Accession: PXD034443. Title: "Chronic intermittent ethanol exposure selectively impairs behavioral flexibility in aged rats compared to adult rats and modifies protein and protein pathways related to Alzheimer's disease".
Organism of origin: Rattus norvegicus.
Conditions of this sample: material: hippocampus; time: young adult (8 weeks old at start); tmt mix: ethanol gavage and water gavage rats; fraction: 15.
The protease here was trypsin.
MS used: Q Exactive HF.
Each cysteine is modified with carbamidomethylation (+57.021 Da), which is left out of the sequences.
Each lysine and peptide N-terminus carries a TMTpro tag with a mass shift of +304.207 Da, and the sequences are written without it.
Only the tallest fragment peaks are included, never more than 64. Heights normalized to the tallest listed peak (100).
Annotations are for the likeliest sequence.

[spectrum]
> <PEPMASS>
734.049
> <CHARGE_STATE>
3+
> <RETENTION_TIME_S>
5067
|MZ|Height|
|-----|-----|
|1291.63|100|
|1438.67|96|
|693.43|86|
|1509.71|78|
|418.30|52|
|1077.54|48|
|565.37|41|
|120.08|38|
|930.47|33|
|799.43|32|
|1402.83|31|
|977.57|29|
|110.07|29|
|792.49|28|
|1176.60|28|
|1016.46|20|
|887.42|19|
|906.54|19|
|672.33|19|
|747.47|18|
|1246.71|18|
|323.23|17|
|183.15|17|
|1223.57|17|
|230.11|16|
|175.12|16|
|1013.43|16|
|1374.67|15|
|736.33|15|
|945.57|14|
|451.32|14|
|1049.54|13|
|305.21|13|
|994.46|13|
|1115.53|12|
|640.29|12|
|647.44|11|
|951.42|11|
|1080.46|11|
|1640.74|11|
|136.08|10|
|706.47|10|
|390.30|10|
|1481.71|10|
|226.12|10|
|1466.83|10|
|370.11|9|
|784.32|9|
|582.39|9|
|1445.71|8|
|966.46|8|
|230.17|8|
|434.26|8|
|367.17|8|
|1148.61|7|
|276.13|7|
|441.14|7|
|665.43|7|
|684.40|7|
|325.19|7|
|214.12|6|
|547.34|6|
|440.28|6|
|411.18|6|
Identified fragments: 230.11 is y2 +PN, 367.17 is y3 +H, 640.29 is y5 +CL, 1013.43 is y8 +NCV, 1223.57 is y10 +PI, 418.30 is b1 +I, 565.37 is b2 +F, 693.43 is b3 +Q, 792.49 is b4 +V, 906.54 is b5 +N, 977.57 is b6 +A, 390.30 is a1, 665.43 is a3, 325.19 is int PIN, 411.18 is int CLH, 110.07 is Imm-H, 120.08 is Imm-F, 305.21 is whole tag
Leading candidate: IFQVNAPINCVCLHPN (confidence 99%)
Elemental formula: C91[13C]7H155N25[15N]2O26S2
Calculated monoisotopic mass: 2199.1254 Da
Explained intensity: 33%
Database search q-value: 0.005
Peptide ends: one end was not made by the enzyme